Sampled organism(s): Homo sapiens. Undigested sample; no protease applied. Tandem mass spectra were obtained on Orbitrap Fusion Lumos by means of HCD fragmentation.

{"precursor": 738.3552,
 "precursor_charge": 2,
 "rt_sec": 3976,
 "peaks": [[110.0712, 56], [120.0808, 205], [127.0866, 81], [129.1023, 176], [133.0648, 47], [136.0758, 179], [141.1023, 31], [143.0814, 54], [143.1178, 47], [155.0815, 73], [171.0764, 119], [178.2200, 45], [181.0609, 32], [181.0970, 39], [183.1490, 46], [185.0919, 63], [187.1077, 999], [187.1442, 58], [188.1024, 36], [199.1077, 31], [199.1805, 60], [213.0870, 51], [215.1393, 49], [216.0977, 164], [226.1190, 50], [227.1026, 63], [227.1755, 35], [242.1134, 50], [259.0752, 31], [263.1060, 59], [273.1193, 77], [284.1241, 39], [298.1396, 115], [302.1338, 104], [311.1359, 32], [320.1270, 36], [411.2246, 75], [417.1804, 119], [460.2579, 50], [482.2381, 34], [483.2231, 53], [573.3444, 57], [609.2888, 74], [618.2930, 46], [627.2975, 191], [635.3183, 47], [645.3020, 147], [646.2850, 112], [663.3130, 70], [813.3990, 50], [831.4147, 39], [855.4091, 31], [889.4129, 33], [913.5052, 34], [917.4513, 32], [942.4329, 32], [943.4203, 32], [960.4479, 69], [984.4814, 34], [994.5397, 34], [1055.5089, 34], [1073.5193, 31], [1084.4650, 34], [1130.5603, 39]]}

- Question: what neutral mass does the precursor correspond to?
  1474.696 Da [(m/z − 1.00728) × 2].

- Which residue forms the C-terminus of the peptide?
  Residue: alanine (A).

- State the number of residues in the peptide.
  It contains 15 residues.

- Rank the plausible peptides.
  NTGLGGYPEAITDPA (confidence 0.99)

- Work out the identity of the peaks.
  imm. Y (136.0758), internal-DP-28 (185.0919), y2 (187.1077), internal-IT-28 (187.1442), a2 (188.1024), internal-PE-28 (199.1077), internal-DP (213.0870), internal-IT (215.1393), b2 (216.0977), internal-PE (227.1026), b3 (273.1193), y3-18 (284.1241), internal-PEA (298.1396), y3 (302.1338), internal-PEAI (411.2246), b6-18 (482.2381), b6-17 (483.2231), internal-PEAITD (627.2975), a7 (635.3183), b7-18 (645.3020), b7-17 (646.2850), b7 (663.3130), y8 (813.3990), b9 (889.4129), b10-18 (942.4329), b10-17 (943.4203), b10 (960.4479), b11-18 (1055.5089), b11 (1073.5193)

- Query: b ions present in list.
  b2, b3, b7, b9, b10 and b11.

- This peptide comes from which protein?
  Carbamoyl-phosphate synthase [ammonia], mitochondrial (CPS1, P31327), residues 74 to 88.